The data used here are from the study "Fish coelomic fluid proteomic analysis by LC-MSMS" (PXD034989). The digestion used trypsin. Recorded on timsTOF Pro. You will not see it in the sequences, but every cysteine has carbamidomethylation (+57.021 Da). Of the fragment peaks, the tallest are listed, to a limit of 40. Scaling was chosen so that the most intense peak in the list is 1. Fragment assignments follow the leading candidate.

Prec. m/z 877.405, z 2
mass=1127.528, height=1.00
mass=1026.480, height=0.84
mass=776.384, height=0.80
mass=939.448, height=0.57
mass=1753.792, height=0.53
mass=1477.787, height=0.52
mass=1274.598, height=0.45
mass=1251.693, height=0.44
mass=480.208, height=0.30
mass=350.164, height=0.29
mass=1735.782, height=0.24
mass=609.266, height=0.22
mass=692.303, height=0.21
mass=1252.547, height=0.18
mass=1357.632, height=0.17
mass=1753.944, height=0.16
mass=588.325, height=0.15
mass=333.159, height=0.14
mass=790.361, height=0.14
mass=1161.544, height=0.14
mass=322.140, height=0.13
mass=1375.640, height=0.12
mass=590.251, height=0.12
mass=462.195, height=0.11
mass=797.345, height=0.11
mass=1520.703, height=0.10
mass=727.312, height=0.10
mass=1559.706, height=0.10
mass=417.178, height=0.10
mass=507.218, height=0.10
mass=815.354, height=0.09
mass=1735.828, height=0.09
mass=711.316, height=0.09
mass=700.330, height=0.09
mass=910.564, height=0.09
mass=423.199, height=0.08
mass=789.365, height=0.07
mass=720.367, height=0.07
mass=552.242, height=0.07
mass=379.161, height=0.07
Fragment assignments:
m/z 588.325: y4
m/z 776.384: y6
m/z 939.448: y7
m/z 1026.480: y8
m/z 1127.528: y9
m/z 1274.598: y10
m/z 1375.640: y11
m/z 379.161: b4
m/z 480.208: b5
m/z 815.354: b8
m/z 1357.632: y11-H2O
m/z 1520.703: y12-H2O
m/z 789.365: y13-H2O++
m/z 462.195: b5-H2O
m/z 609.266: b6-H2O
m/z 797.345: b8-H2O
m/z 1753.792: precursor
m/z 322.140: int TGY
Candidate: GTGYTFTSYGMNWIR
Posterior probability: 99%
Theoretical neutral mass: 1752.7930 Da | Intensity explained: 62% | Backbone bonds with an ion: 7 of 14 | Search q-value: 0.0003 | Protein: Immunoglobulin heavy variable 1-18 (A0A673XNR3) | Protein positions: 44-58 | Precursor neutral mass: 1752.795 Da | Residues the ladder does not order: G1-Y4, G10-M11, N12-R15